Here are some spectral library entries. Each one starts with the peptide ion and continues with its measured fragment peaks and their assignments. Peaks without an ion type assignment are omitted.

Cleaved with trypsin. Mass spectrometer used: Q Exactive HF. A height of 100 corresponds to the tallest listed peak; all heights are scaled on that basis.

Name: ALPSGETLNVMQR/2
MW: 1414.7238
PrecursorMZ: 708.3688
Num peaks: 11
157.097 65 internal-PS-CO
157.134 45 a2
175.119 72 y1
185.092 48 internal-PS
185.129 28 b2
434.218 59 y3
647.328 60 y5
861.457 45 y7
1047.521 100 y9
1134.549 90 y10
1231.603 44 y11
Posterior probability: 99%

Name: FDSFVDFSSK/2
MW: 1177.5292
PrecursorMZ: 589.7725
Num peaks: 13
120.081 100 Imm-F
129.102 36 y1-H2O
130.086 8 y1-NH3
147.113 8 y1
234.145 6 y2
235.107 18 a2
263.103 17 b2
321.178 9 y3
332.122 8 b3-H2O
350.136 9 b3
362.172 6 internal-FVD
468.247 10 y4
583.271 10 y5
Posterior probability: 99%

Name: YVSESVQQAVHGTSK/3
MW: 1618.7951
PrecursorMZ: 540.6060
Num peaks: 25
129.103 34 y1-H2O
130.087 7 y1-NH3
136.076 100 Imm-Y
147.113 7 y1
159.092 3 y3-H2O²⁺
167.093 4 internal-HG-CO
171.077 3 internal-TS-H2O
189.087 9 internal-TS
195.088 5 internal-HG
199.071 4 internal-SE-H2O
217.082 11 internal-SE
228.134 3 internal-VQ
235.144 35 a2
263.137 5 b2
286.104 15 internal-SES-H2O
304.114 8 internal-SES
392.216 7 y4
511.262 5 y5-H2O
529.278 14 y5
628.344 6 y6
699.377 7 y7
810.409 5 y8-NH3
827.434 3 y8
938.474 7 y9-NH3
955.496 4 y9
Posterior probability: 99%